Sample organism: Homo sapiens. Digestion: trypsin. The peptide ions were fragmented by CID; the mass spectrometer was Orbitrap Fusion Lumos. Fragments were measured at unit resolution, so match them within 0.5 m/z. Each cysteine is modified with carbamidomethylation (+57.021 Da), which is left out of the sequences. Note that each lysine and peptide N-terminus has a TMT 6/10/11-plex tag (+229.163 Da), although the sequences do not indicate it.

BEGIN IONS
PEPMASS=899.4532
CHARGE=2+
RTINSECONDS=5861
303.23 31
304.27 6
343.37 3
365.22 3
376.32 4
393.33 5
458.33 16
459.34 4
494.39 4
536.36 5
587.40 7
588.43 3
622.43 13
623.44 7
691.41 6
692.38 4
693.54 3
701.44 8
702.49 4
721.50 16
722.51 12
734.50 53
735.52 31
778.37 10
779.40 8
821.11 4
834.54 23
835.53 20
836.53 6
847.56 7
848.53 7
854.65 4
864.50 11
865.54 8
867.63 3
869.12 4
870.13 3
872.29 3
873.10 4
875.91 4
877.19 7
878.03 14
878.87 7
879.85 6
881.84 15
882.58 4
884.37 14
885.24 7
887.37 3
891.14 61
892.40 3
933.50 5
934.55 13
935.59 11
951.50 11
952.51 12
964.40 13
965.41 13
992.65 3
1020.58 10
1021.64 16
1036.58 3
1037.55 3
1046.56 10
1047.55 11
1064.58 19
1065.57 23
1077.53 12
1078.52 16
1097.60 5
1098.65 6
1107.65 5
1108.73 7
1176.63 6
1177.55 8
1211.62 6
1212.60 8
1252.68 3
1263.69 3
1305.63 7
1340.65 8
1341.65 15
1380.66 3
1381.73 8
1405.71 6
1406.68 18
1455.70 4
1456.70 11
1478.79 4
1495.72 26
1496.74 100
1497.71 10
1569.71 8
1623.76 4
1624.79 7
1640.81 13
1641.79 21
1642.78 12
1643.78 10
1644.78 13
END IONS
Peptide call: YTQVLWSGSEDQR
Match confidence: 99%
PTMs: only the fixed ones
Elemental formula: C76[13C]4H121N20[15N]O26
Monoisotopic mass: 1796.8896 Da
Intensity explained: 20%
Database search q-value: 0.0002
Protein: Integrin alpha-3 (ITGA3, P26006)
Protein positions: 144-156
Organism: Homo sapiens
Measured neutral mass: 1796.892 Da
Residues whose order the peaks leave open: G8-E10
Fragment matches:
* 303.23 = y2+ +QR
* 691.41 = y6+
* 778.37 = y7+ +S
* 964.40 = y8+ +W
* 1077.53 = y9+ +L
* 1176.63 = y10+ +V
* 1405.71 = y12+ +TQ
* 393.33 = b1+ +Y
* 494.39 = b2+ +T
* 622.43 = b3+ +Q
* 721.50 = b4+ +V
* 834.54 = b5+ +L
* 1020.58 = b6+ +W
* 1107.65 = b7+ +S
* 1380.66 = b10+ +GSE
* 1495.72 = b11+ +D
* 1623.76 = b12+ +Q
* 1478.79 = b11-NH3+
* 365.22 = a1+
* 992.65 = a6+
* 623.44 = b3+ M+1
* 692.38 = y6+ M+1